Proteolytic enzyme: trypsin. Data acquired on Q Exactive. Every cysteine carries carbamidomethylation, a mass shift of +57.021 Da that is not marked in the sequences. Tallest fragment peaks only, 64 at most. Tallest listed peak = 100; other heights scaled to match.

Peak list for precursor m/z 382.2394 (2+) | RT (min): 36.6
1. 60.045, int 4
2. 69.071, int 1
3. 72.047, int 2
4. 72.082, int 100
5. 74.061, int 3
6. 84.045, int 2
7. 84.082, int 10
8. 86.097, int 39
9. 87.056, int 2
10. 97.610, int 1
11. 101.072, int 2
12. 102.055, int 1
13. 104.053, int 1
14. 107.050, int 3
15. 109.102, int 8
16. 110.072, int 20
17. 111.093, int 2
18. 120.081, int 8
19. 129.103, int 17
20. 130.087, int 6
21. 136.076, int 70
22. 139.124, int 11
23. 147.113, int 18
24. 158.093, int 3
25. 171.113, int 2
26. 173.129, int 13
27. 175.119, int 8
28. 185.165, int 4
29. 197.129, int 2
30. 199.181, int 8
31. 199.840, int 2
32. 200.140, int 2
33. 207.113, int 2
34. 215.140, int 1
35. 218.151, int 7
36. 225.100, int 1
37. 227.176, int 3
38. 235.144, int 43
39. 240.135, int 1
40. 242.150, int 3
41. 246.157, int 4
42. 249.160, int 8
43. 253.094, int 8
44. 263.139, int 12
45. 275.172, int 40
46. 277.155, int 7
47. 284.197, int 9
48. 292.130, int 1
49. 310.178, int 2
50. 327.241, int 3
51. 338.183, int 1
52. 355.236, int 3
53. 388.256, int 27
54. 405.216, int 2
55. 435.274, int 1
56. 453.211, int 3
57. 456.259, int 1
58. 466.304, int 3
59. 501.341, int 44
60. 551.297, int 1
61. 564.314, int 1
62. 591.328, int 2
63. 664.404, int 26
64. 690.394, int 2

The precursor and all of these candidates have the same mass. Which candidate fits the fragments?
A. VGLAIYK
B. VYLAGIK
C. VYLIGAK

Option C, VYLIGAK.

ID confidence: 0.99
Interpreted peaks: 72.082 -> immonium V | 84.082 -> immonium K-NH3 | 86.097 -> immonium L/I | 129.103 -> y1-H2O | 130.087 -> y1-NH3 | 136.076 -> immonium Y | 147.113 -> y1 | 171.113 -> int. IG | 199.181 -> int. LI-CO | 200.140 -> y2-H2O | 218.151 -> y2 | 227.176 -> int. LI | 235.144 -> a2 | 242.150 -> int. IGA | 249.160 -> int. YL-CO | 263.139 -> b2 | 275.172 -> y3 | 277.155 -> int. YL | 284.197 -> int. LIG | 355.236 -> int. LIGA | 388.256 -> y4 | 501.341 -> y5 | 664.404 -> y6